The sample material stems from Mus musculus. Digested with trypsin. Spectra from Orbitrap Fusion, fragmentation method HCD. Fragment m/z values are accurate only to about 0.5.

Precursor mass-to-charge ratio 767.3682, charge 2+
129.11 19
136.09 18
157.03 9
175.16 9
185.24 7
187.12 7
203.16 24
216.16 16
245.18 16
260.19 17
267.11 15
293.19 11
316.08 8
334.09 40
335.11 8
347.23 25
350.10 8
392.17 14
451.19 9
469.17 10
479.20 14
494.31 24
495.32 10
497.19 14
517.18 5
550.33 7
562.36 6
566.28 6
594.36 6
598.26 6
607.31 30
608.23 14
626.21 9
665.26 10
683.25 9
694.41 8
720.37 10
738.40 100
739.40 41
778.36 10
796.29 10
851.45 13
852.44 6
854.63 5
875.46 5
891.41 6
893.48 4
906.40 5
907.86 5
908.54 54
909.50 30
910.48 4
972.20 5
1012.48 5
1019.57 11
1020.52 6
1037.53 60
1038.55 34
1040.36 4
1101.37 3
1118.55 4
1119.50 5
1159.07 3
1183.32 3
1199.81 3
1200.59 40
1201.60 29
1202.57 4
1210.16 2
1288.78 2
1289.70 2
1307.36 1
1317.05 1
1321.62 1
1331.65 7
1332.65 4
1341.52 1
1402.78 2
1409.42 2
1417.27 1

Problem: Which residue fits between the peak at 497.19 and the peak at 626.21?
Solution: Here the gap is 129.02, a match for glutamate (E) with its residue mass of 129.04.

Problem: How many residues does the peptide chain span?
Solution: Number of residues: 13.

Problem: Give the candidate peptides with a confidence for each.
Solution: SDMYEGLPFFSKL, 99%

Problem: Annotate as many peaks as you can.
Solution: imm. Y 136.09, a2 175.16, b2 203.16, y2 260.19, b3-18 316.08, b3 334.09, y3 347.23, a4 469.17, b4-18 479.20, y4 494.31, y4 M+1 495.32, b4 497.19, a5 598.26, b5 626.21, b6-18 665.26, b6 683.25, y6-18 720.37, y6 738.40, y6 M+1 739.40, b7-18 778.36, b7 796.29, y7 851.45, y7 M+1 852.44, b8-18 875.46, y8-17 891.41, b8 893.48, y8 908.54, y8 M+1 909.50, a9 1012.48, y9-18 1019.57, y9 1037.53, y9 M+1 1038.55, b9 1040.36, y10 1200.59, y10 M+1 1201.60, y11 1331.65, y11 M+1 1332.65

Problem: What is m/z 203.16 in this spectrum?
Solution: The peak at m/z 203.16 is the ion b2, which here means the first 2 residues (SD), charge 1+.

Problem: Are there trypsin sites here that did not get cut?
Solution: Cleavage was missed after K12, for a total of 1.

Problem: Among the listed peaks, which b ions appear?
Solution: b2, b3, b4, b5, b6, b7, b8 and b9.